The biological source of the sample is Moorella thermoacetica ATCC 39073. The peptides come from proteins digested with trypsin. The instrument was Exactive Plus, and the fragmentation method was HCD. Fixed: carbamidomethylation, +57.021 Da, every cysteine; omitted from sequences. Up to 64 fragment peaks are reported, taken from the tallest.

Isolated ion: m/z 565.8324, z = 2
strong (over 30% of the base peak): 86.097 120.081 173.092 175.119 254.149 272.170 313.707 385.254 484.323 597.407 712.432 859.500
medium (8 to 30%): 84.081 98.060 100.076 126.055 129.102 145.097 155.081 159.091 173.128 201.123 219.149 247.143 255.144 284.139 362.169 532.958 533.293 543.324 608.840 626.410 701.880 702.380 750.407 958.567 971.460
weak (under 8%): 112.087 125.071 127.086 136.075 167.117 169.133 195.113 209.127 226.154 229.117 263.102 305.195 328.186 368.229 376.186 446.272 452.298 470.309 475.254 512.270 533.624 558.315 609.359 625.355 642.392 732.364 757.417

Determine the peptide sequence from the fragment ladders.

Precursor record: m/z 565.8324 | charge 2+ | neutral mass 1129.650 Da.

y series, reading in from the C-terminus, initial value water plus a proton (19.018):
y1 175.119: +156.101 = R
y2 272.170: +97.051 = P
y3 385.254: +113.084 = L/I
y4 484.323: +99.069 = V
y5 597.407: +113.084 = L/I
y6 712.432: +115.025 = D
y8 958.567: +246.135 = a gap (could be F + V, in either order)
Delta (MH+ - last y): 172.09 = a gap (could be A + T, in either order)

What the steps support is <gap 172.09><gap 246.135>DLVLPR; they leave the rest open. I and L are not distinguished.

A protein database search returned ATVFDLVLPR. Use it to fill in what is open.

Gap 172.09 -> AT (172.085)
Gap 246.135 -> VF (246.137)
Its calculated mass is 1129.650 Da, and the precursor gives 1129.650.

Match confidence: very high
Interpreted peaks: 175.12 (y1); 272.17 (y2); 385.25 (y3); 484.32 (y4); 597.41 (y5); 712.43 (y6); 958.57 (y8); 173.09 (b2); 255.14 (y2-NH3); 368.23 (y3-NH3); 155.08 (b2-H2O); 254.15 (b3-H2O); 145.10 (a2); 173.13 (internal-TV-CO); 201.12 (internal-TV); 219.15 (internal-VF-CO); 229.12 (internal-DL); 247.14 (internal-VF); 263.10 (internal-FD); 328.19 (internal-DLV); 362.17 (internal-VFD); 376.19 (internal-FDL); 475.25 (internal-VFDL); 86.10 (Imm-L/I); 112.09 (Imm-R-NH3); 120.08 (Imm-F)